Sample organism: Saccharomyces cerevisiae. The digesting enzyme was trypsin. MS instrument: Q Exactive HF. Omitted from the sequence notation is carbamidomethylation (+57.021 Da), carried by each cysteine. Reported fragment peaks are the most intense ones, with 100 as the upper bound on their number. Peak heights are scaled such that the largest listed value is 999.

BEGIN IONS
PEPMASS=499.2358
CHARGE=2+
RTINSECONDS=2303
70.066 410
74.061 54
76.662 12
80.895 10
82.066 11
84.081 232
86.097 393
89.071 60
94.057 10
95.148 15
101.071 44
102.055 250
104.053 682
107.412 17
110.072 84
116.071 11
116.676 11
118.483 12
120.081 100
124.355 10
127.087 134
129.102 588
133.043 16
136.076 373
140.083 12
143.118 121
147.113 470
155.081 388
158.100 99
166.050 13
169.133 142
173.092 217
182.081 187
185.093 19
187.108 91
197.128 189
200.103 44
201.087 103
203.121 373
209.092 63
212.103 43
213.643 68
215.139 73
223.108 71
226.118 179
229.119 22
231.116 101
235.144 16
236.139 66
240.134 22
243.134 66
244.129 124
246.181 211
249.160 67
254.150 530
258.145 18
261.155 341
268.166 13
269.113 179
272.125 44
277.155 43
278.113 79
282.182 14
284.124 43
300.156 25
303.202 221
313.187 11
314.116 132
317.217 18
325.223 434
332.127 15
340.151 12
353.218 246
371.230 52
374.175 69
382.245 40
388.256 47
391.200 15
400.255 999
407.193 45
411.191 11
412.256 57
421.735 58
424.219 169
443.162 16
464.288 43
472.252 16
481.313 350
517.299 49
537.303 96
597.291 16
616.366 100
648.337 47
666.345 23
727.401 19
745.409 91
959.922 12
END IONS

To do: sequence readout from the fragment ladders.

With m/z 499.2358 and charge 2+, the precursor has a neutral mass of 996.457 Da.

y ions in order from the C-terminus, measured from water plus a proton (19.018):
y1 147.113: +128.095 = K
y2 261.155: +114.042 = N
y3 424.219: +163.064 = Y
y4 537.303: +113.084 = L/I
y5 666.345: +129.042 = E
Going from the last y ion to the whole peptide (MH+): 331.12 = an unresolved gap

b series | from N-terminus | start H+ (1.007):
b2 201.087: +200.080 = a mass that would fit A + E
b3 332.127: +131.040 = M

Putting the steps together: <200.080>MELYNK. This is not a full sequence. L = Leu or Ile.

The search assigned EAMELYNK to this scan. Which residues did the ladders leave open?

200.080 = EA (calculated 200.080)
Peptide mass: 996.459 Da (calculated).

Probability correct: 0.99
Peak annotations:
* 104.053 = Imm-M
* 129.102 = y1-H2O
* 147.113 = y1
* 86.097 = Imm-L/I
* 136.076 = Imm-Y
* 261.155 = y2
* 102.055 = a1
* 84.081 = Imm-K-NH3
* 173.092 = a2
* 424.219 = y3
* 314.116 = b3-H2O
* 244.129 = y2-NH3
* 201.087 = b2
* 537.303 = y4
* 374.175 = internal MEL
* 648.337 = y5-H2O
* 407.193 = y3-NH3
* 666.345 = y5
* 443.162 = b4-H2O
* 391.200 = internal LYN
* 332.127 = b3